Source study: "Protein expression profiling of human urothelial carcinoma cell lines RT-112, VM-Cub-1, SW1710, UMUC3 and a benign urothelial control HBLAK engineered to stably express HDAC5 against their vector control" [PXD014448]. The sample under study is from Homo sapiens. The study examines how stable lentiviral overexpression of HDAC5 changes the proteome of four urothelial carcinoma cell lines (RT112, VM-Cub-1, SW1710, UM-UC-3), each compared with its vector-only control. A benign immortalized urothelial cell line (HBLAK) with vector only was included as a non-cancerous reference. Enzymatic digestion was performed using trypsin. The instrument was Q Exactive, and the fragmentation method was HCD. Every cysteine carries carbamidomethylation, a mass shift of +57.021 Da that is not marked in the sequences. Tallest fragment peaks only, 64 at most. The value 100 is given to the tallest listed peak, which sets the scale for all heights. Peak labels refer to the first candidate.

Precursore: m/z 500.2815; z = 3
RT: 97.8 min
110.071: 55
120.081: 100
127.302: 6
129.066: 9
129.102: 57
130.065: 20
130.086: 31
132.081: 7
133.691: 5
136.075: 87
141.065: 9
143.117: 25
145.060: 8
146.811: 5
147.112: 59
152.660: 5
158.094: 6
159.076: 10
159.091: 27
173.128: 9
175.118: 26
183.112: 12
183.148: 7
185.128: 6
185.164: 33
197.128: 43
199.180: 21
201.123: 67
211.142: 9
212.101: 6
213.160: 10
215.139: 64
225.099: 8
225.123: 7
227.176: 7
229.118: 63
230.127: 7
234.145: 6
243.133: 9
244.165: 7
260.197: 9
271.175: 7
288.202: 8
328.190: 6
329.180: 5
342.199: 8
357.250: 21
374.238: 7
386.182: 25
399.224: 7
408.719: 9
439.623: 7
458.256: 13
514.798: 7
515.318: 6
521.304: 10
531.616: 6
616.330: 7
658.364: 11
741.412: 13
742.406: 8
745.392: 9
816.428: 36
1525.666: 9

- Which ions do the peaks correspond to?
  * 147.112 = y1 +K
* 260.197 = y2 +L
* 374.238 = y3 +N
* 521.304 = y4 +F
* 658.364 = y5 +H
* 745.392 = y6 +S
* 816.428 = y7 +A
* 408.719 = y7++
* 458.256 = y8++ +V
* 514.798 = y9++ +L
* 243.133 = b2 +EL
* 129.102 = y1-H2O
* 130.086 = y1-NH3
* 225.123 = b2-H2O
* 215.139 = a2
* 342.199 = int(LLD)
* 399.224 = int(DLVA)
* 110.071 = immonium H
* 120.081 = immonium F

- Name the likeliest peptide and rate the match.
  ELLDLVASHFNLK
Est. probability: 99%

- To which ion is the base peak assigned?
  The annotation at m/z 120.081 is immonium F, which stands for the immonium ion of phenylalanine.